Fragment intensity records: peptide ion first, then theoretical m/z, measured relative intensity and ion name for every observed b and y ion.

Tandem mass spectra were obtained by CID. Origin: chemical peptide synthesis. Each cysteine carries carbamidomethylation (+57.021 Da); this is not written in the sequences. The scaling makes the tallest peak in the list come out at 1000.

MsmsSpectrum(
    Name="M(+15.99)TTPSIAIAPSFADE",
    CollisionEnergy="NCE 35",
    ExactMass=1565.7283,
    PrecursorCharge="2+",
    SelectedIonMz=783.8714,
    mz=[1419.700,1419.682,1318.652,1304.656,1233.618,1217.605,1120.552,1086.550,1033.520,999.518,920.436,902.465,849.399,831.428,736.315,718.344,665.278,647.307,568.225,534.223,481.193,447.191,350.138,334.124,263.087,249.090],
    intensity=[10,10,2,19,15,22,7,12,14,18,263,397,63,701,1000,76,481,119,30,21,8,4,7,8,10,8],
    ion=["y_14","b_14","y_13","b_13","b_12","y_12","y_11","b_11","y_10","b_10","y_9","b_9","y_8","b_8","y_7","b_7","y_6","b_6","y_5","b_5","y_4","b_4","b_3","y_3","y_2","b_2"]
)

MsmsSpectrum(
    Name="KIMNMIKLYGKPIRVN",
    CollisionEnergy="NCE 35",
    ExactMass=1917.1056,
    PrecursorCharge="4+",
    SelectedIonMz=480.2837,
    mz=[1192.658,1187.726,1135.637,1059.631,972.573,946.547,895.513,893.533,859.489,838.971,783.484,773.450,765.949,731.394,726.462,716.429,709.407,660.880,650.909,618.310,598.367,597.344,596.833,594.367,568.322,563.002,559.649,530.319,515.969,501.314,487.270,486.790,473.777,440.923,434.275,430.248,398.224,396.580,392.245,388.230,379.217,373.227,366.201,353.882,324.863,316.187,299.687,287.168,261.833,251.161,244.138,242.826,242.186,232.129,187.117],
    intensity=[12,1,7,2,5,2,5,1,12,21,13,100,13,71,6,55,10,372,55,107,1000,702,74,256,42,20,318,151,36,89,24,15,67,28,38,20,14,30,29,51,9,16,22,21,13,6,677,4,47,8,15,25,33,4,8],
    ion=["b_10","y_10","b_9","y_9","b_8","y_8","y_15²⁺","b_15²⁺","b_7","y_14²⁺","y_7","y_13²⁺","b_13²⁺","b_6","y_6","y_12²⁺","b_12²⁺","b_11²⁺","y_11²⁺","b_5","y_5","y_15³⁺","b_10²⁺","y_10²⁺","b_9²⁺","b_14³⁺","y_14³⁺","y_9²⁺","y_13³⁺","y_4","b_4","b_8²⁺","y_8²⁺","b_11³⁺","y_11³⁺","b_7²⁺","b_10³⁺","y_10³⁺","y_7²⁺","y_3","b_9³⁺","b_3","b_6²⁺","y_9³⁺","b_8³⁺","y_8³⁺","y_5²⁺","b_7³⁺","y_7³⁺","y_4²⁺","b_4²⁺","y_6³⁺","b_2","y_2","b_3²⁺"]
)

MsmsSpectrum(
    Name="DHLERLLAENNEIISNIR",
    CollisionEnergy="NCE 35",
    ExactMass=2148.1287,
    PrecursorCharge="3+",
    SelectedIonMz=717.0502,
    mz=[1547.781,1498.822,1434.697,1385.738,1305.655,1272.654,1201.617,1191.612,1077.569,1072.575,1017.558,988.016,958.532,949.029,948.526,931.474,892.487,877.489,874.452,844.489,830.936,827.965,774.394,764.405,749.915,717.852,715.446,693.373,653.331,651.321,636.831,602.362,601.312,596.309,536.791,495.220,489.278,479.769,474.767,439.248,422.748,402.246,382.706,366.177,358.227,326.164,301.685,288.203,253.093,248.114,245.143],
    intensity=[2,1,15,4,7,85,50,46,150,108,2,96,128,521,521,114,268,363,109,247,409,83,500,110,20,23,1,37,203,70,91,1000,61,154,18,35,513,9,133,170,6,78,95,71,46,33,4,29,128,1,4],
    ion=["b_13","y_13","b_12","y_12","b_11","y_11","y_10","b_10","b_9","y_9","y_17²⁺","b_17²⁺","y_8","y_16²⁺","b_8","b_16²⁺","y_15²⁺","b_7","b_15²⁺","y_7","b_14²⁺","y_14²⁺","b_13²⁺","b_6","y_13²⁺","b_12²⁺","y_6","y_12²⁺","b_11²⁺","b_5","y_11²⁺","y_5","y_10²⁺","b_10²⁺","y_9²⁺","b_4","y_4","y_8²⁺","b_8²⁺","b_7²⁺","y_7²⁺","y_3","b_6²⁺","b_3","y_6²⁺","b_5²⁺","y_5²⁺","y_2","b_2","b_4²⁺","y_4²⁺"]
)